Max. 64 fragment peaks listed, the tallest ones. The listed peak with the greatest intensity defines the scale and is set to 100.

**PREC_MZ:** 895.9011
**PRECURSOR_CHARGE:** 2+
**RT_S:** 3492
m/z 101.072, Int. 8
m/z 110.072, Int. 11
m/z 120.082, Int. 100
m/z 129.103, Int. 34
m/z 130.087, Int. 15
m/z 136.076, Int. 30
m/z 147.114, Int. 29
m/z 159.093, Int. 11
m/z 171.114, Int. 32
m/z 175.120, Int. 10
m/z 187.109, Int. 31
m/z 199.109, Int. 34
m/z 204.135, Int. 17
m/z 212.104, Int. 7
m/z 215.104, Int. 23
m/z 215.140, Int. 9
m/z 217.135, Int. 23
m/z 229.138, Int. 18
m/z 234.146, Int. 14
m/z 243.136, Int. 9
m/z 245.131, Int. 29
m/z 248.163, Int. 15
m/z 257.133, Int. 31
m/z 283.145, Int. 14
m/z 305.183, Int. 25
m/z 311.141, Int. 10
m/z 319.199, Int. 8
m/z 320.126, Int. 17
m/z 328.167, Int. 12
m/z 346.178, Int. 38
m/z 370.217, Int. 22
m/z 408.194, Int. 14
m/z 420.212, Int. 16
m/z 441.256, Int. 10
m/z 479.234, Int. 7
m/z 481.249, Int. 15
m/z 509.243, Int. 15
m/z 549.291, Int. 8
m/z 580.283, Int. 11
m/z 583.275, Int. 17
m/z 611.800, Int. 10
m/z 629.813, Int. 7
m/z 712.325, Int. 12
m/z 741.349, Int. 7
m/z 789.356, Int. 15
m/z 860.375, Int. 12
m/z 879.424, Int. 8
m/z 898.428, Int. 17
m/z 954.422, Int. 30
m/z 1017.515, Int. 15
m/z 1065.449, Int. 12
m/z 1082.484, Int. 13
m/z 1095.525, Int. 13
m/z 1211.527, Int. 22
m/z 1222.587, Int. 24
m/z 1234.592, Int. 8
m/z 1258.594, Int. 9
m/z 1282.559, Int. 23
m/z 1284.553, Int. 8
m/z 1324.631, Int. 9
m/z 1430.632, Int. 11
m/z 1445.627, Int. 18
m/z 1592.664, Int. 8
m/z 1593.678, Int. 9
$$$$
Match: TPFYAEQGGQEYDTGK (99%)
Mods: none | Elemental formula: C79H111N19O29 | Theoretical neutral mass: 1789.7795 Da | Mass error: +4.5 ppm | Share of listed intensity explained: 63% | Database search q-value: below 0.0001 | Protein match: Alanine--tRNA ligase (ALA1, Q5A8K2) | Species: Candida albicans | Observed mass: 1789.788 Da | Stretches of unproven order: T1-P2, G8-Q10
Fragment ions: 101.07 (imm(Q)), 120.08 (imm(F)), 129.10 (y1-H2O+), 130.09 (y1-NH3+), 136.08 (imm(Y)), 147.11 (y1+), 171.11 (a2+), 187.11 (y2-NH3+), 199.11 (b2+), 204.14 (y2+), 217.14 (int. PF-CO), 245.13 (int. PF), 283.15 (int. FY-CO), 305.18 (y3+), 311.14 (int. FY), 328.17 (b3-H2O+), 346.18 (b3+), 408.19 (int. PFY), 420.21 (y4+), 479.23 (int. PFYA), 481.25 (a4+), 509.24 (b4+), 580.28 (b5+), 583.28 (y5+), 712.33 (y6+), 954.42 (y9+), 1065.45 (y10-NH3+), 1082.48 (y10+), 1211.53 (y11+), 1282.56 (y12+), 1445.63 (y13+)

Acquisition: The biological material was derived from Candida albicans. The study examines how loss of the main mitochondrial RNA-degrading complex (mtEXO) changes the mitochondrial proteome of Candida albicans. Proteins from mitochondria isolated from mutant and control strains were compared by LC-MS/MS. The digesting enzyme was trypsin. Instrument = LTQ Orbitrap Elite; fragmentation = HCD.